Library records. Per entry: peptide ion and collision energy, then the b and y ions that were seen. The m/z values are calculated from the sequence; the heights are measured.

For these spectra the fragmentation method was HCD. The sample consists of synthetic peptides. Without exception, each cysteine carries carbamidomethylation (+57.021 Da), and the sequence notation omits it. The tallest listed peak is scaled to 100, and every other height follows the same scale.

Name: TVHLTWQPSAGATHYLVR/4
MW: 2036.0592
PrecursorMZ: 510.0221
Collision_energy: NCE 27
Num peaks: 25
175.1190 4 y1+
201.1234 2 b2+
274.1874 2 y2+
338.1823 6 b3+
344.2005 2 y5++
369.7003 12 b6++
387.2714 3 y3+
391.2121 27 y11+++
394.7243 2 y6++
433.7296 6 b7++
451.2664 5 b4+
458.7536 10 y8++
494.2722 16 y9++
537.7881 23 y10++
550.3348 8 y4+
552.3140 17 b5+
586.3146 100 y11++
687.3937 7 y5+
738.3933 8 b6+
788.4413 7 y6+
859.4785 2 y7+
866.4519 6 b7+
916.4999 6 y8+
987.5370 5 y9+
1074.5691 5 y10+

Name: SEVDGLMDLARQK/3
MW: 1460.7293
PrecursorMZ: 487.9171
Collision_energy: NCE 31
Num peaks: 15
147.1128 18 y1+
217.0819 62 b2+
275.1714 2 y2+
365.7140 3 y6++
487.7762 10 y8++
502.3096 13 y4+
516.2869 54 y9++
573.8004 70 y10++
615.3937 19 y5+
623.3347 100 y11++
687.8559 6 y12++
730.4206 33 y6+
861.4611 40 y7+
1031.5667 8 y9+
1146.5936 5 y10+

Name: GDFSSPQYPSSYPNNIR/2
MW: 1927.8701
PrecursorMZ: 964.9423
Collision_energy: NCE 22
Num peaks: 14
175.1190 6 y1+
494.1881 7 b5+
605.7962 5 y10++
613.3416 34 y5+
718.3519 100 y12++
719.2995 8 b7+
761.8679 16 y13++
776.4050 7 y6+
882.3629 26 b8+
936.4316 11 y16++
1047.5217 97 y9+
1210.5851 20 y10+
1316.5430 10 b12+
1435.6964 42 y12+

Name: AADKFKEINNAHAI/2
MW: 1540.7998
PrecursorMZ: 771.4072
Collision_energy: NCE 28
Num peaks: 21
340.1979 20 y3+
386.2034 12 b4+
411.2350 7 y4+
533.2719 20 b5+
578.8091 5 y10++
601.8118 5 b11++
639.3209 12 y6+
642.8566 24 y11++
661.3668 7 b6+
670.3413 100 b12++
700.3701 11 y12++
705.8599 88 b13++
752.4050 11 y7+
790.4094 7 b7+
881.4476 19 y8+
903.4935 10 b8+
1009.5425 20 y9+
1017.5364 5 b9+
1131.5793 4 b10+
1156.6110 18 y10+
1202.6165 16 b11+